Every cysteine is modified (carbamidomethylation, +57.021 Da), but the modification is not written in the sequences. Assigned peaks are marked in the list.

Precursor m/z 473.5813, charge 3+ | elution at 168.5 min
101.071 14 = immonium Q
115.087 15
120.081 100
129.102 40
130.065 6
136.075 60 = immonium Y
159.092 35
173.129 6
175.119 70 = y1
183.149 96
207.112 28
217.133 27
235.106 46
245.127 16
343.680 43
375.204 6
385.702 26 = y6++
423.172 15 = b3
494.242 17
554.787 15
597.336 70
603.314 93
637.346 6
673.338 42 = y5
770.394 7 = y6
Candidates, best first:
- YMQILPPQLCR (very likely, 90%)
PTMs: only the fixed ones
Molecular formula: C63H103N17O16S2
Error: +0.7 ppm
Explained intensity: 26%
Source protein: Formyltetrahydrofolate deformylase (purU-II, Q88N49)
Residues: 171-181
Species: Pseudomonas putida
Neutral mass: 1417.722 Da
Order not shown by the fragments: Y1-Q3, P7-C10

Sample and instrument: Organism(s): Pseudomonas putida KT2440. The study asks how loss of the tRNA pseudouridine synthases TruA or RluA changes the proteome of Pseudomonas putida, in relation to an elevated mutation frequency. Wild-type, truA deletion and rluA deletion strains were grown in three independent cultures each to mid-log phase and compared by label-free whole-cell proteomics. Recorded for this sample: strain: PaW85 (KT2440 isogenic); material: whole cells; genotype: truA deletion; medium: M9 glucose + casamino acids; time: mid-log phase. Protein cleavage by trypsin. Acquisition was done on LTQ Orbitrap XL.